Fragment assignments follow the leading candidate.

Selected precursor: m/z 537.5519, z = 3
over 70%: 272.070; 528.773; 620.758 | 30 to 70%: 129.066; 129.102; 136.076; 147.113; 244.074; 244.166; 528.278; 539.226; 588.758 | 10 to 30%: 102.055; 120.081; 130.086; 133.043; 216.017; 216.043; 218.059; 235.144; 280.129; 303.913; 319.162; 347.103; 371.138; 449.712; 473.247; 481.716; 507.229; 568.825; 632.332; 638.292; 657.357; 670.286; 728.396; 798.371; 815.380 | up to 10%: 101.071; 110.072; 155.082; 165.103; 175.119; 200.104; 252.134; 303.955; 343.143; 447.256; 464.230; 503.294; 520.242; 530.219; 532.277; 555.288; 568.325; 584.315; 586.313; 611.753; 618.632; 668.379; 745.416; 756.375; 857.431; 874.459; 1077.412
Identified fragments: 147.11 = y1 +K, 319.16 = y3 +GD, 447.26 = y4 +K, 584.32 = y5 +H, 815.38 = y7 +C[+57.0215]A, 481.72 = y8++ +M[+15.9949], 539.23 = y9++ +D, 620.76 = y10++ +Y, 670.29 = y11++ +V, 272.07 = b2 +[-17.0265]-QC[+57.0215], 371.14 = b3 +V, 129.10 = y1-H2O, 130.09 = y1-NH3, 449.71 = y8-CH4SO++, 507.23 = y9-CH4SO++, 530.22 = y9-H2O++, 588.76 = y10-CH4SO++, 611.75 = y10-H2O++, 638.29 = y11-CH4SO++, 244.07 = a2, 343.14 = a3, 101.07 = imm. Q, 110.07 = imm. H, 133.04 = imm. C(cam), 136.08 = imm. Y
Peptide call: [-17.0265]-QC[+57.0215]VYDM[+15.9949]C[+57.0215]AHKGDK
Probability: 99%
Mods: cyclisation to pyroglutamate on the N-terminus, carbamidomethylation on C2, oxidation on M6 and carbamidomethylation on C7 | Molecular formula: C65H99N19O23S3 | Theoretical neutral mass: 1609.6323 Da | Matched intensity: 50% | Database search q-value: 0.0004 | Protein match: Mucin-2 (Fcgbp, E9Q9C6) | Protein's organism: Mus musculus | Precursor neutral mass: 1609.634 Da
Probable co-eluting peptide: C[+57.0215]GEAALNDPK, 2+, precursor 537.75. Ions: 218.06 = b2, 244.17 = y2, 347.10 = b3, 657.36 = y6, 728.40 = y7, 857.43 = y8

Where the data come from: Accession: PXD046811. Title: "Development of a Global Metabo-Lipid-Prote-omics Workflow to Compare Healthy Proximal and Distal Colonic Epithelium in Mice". Sample from Mus musculus. Sample conditions: genotype: wild type; health: healthy. Peptides were produced with trypsin as the protease. Peptides were fragmented with HCD and the spectra were recorded on Q Exactive HF-X.